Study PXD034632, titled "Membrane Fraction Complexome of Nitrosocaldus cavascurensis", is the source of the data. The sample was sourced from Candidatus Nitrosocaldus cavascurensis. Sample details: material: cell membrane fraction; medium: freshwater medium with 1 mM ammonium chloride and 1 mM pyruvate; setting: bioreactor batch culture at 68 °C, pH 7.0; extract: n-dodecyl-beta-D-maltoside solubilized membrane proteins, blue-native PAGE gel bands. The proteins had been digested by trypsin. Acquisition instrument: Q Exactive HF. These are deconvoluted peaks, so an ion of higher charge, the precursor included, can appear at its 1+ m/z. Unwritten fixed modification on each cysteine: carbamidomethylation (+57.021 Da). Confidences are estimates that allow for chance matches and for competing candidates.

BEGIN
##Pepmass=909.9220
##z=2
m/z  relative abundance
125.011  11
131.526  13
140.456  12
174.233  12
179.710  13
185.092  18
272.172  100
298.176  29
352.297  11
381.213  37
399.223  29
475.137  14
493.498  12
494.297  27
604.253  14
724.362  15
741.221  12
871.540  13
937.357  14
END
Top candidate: [Delta:H(2)C(2)]-TGLTLEQIDAM[Oxidation]GCDPR 0.40
Observed mass: 1817.829 Da
What each peak is: 272.172: y2 | 604.253: y5 | 937.357: y8 | 185.092: b2 | 298.176: b3 | 399.223: b4 | 381.213: b4-H2O | 494.297: b5-H2O